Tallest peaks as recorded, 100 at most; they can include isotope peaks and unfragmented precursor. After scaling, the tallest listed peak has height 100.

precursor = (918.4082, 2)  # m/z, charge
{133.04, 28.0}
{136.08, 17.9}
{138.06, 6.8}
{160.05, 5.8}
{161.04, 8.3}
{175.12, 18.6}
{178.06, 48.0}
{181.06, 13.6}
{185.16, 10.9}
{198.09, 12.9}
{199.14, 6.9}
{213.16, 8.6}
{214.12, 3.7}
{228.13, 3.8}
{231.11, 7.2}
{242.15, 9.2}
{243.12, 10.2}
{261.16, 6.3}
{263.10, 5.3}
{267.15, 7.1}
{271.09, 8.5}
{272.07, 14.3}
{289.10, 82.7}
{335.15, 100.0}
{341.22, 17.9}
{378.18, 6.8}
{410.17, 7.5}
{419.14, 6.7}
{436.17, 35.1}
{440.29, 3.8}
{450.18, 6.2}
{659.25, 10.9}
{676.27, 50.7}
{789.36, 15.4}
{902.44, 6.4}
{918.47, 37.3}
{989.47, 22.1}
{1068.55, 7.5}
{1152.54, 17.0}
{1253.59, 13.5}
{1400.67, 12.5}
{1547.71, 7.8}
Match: C[+57.0215]QFFTYSLLPEDC[+57.0215]R, confident
Monoisotopic mass: 1834.8018 Da
Mass error: +0.0 ppm
Bond coverage: 11 of 13
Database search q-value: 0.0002
Protein's organism: Equus caballus
Measured neutral mass: 1834.802 Da
Fragment annotation: 175.12 -> y1, 335.15 -> y2, 450.18 -> y3, 676.27 -> y5, 789.36 -> y6, 902.44 -> y7, 989.47 -> y8, 1152.54 -> y9, 1253.59 -> y10, 1547.71 -> y12, 289.10 -> b2, 436.17 -> b3, 659.25 -> y5-17, 271.09 -> b2-18, 272.07 -> b2-17, 419.14 -> b3-17, 133.04 -> a1, 136.08 -> imm(Y)

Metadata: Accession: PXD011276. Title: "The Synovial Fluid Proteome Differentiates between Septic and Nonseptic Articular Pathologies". Sample from Equus caballus. Conditions of this sample: material: synovial fluid; health: osteoarthritis; extract: ProteoMiner low-abundance protein enrichment, on-bead tryptic digest. Digestion of the proteins employed trypsin. Instrument of acquisition: Q Exactive.